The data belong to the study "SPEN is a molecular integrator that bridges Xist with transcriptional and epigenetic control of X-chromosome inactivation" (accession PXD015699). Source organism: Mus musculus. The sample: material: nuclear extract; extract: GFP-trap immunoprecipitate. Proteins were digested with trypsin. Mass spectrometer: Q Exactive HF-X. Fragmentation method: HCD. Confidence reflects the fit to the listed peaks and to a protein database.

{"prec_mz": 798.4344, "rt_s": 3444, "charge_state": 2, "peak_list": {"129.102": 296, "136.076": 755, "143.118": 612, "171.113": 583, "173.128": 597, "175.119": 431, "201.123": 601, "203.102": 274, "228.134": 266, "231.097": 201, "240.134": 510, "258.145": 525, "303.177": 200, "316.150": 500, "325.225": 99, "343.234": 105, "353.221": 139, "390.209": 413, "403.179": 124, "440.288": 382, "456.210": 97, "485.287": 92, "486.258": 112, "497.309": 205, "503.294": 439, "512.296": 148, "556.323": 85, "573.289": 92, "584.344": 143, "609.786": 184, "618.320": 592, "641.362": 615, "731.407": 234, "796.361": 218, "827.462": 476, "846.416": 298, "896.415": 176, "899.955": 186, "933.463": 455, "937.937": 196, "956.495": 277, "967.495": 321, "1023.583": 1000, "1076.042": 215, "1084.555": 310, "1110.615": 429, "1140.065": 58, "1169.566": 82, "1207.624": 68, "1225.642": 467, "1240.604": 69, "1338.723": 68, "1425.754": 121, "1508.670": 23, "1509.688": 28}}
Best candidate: AVSLDSPVSVGSGPPVK [0.99]
PTMs: none; Molecular formula: C70H118N18O24; Error: -1.5 ppm; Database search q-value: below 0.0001; Organism: Mus musculus; Measured neutral mass: 1594.854 Da
Interpreted peaks:
y(1)-H2O: 129.102
a(2): 143.118
b(2): 171.113
int. SL-CO: 173.128
int. SL: 201.123
b(3)-H2O: 240.134
b(3): 258.145
int. SLD: 316.150
y(3)-H2O: 325.225
y(3): 343.234
b(4)-H2O: 353.221
int. SLDS: 403.179
y(4): 440.288
b(5): 486.258
y(5): 497.309
y(11)-H2O++: 503.294
y(11)++: 512.296
b(6): 573.289
y(6): 584.344
y(7): 641.362
y(9): 827.462
y(11): 1023.583
y(12): 1110.615
y(13)-H2O: 1207.624
y(13): 1225.642
y(14): 1338.723
y(15): 1425.754